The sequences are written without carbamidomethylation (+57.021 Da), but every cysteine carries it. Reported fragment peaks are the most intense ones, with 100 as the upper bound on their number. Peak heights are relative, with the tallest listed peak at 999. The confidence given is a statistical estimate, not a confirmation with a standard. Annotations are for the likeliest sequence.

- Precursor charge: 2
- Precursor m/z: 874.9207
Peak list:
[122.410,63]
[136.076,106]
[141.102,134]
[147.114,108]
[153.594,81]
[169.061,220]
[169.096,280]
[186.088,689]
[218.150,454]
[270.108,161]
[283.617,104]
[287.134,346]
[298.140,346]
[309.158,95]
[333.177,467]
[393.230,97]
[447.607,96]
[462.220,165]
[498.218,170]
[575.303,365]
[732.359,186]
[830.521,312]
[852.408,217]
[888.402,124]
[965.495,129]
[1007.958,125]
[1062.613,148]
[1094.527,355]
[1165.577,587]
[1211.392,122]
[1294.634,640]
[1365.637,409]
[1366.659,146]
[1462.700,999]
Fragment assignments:
y1 +K: 147.114
y2 +A: 218.150
y3 +N(+0.98): 333.177
y4 +E: 462.220
y5 +L: 575.303
y7 +NY: 852.408
y8 +L: 965.495
y9 +E: 1094.527
y10 +A: 1165.577
y11 +E: 1294.634
y12 +A: 1365.637
y13 +P: 1462.700
b2 +GQ: 186.088
b3 +T: 287.134
b2-NH3: 169.061
b3-NH3: 270.108
int. PA-CO: 141.102
int. PA: 169.096
int. PAE: 298.140
int. PAEAE: 498.218
imm. Y: 136.076
Peptide call: GQTPAEAELNYLEN(+0.98)AK, 0.99
Calculated mass: 1747.8265 Da; Mass error: +0.2 ppm; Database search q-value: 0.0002

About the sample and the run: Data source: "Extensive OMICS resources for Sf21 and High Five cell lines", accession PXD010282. Species listed for the study: Spodoptera frugiperda and Trichoplusia ni. The sample: strain: High Five; material: cells; extract: tryptic peptides, high pH reversed-phase prefractionated; method: MaxQuant Andromeda peak list, HCD FTMS. Protein digestion was performed with trypsin. Charge deconvolution was applied to those fragments whose charge was readable.